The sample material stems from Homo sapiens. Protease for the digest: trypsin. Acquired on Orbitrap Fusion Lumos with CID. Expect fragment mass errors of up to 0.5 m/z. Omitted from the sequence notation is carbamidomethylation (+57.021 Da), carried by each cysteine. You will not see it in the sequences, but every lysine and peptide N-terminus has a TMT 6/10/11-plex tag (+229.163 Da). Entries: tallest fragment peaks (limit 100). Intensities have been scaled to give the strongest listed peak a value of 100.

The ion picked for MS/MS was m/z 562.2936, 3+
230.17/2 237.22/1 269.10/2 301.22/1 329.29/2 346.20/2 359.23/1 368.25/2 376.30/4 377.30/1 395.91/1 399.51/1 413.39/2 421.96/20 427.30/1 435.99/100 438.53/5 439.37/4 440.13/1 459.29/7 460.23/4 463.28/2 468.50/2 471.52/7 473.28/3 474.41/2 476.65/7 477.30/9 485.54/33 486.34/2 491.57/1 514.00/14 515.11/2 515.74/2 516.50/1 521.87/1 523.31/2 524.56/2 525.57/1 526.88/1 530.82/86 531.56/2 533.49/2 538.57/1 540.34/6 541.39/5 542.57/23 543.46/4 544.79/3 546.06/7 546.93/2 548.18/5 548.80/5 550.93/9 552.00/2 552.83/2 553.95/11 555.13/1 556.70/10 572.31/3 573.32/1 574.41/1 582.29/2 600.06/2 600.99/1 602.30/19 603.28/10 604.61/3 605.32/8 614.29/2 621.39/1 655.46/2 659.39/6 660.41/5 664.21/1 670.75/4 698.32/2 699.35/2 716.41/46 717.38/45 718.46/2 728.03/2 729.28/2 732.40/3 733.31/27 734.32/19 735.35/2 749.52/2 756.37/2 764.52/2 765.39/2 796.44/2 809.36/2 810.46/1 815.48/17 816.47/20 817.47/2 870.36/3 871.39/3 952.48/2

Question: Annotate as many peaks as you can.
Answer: 346.20 (y3 +NGR) | 459.29 (y4 +L) | 572.31 (y5 +L) | 659.39 (y6 +S) | 716.41 (y7 +G) | 815.48 (y8 +V) | 542.57 (y10++ +MH) | 473.28 (b2 +EN) | 602.30 (b3 +E) | 733.31 (b4 +M) | 870.36 (b5 +H) | 435.99 (b5++) | 485.54 (b6++ +V) | 514.00 (b7++ +G) | 699.35 (y7-NH3) | 573.32 (y5 M+1)

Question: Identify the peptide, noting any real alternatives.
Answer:
  ENEMHVGSLLNGR | 99%

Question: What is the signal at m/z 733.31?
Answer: m/z 733.31 is assigned as b4, that is, the first 4 residues (ENEM), charge 1+.

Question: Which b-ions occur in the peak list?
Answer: b2, b3, b4, b5, b6 and b7.

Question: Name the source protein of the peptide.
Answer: AT-rich interactive domain-containing protein 2 (ARID2, Q68CP9), residues 1285 to 1297.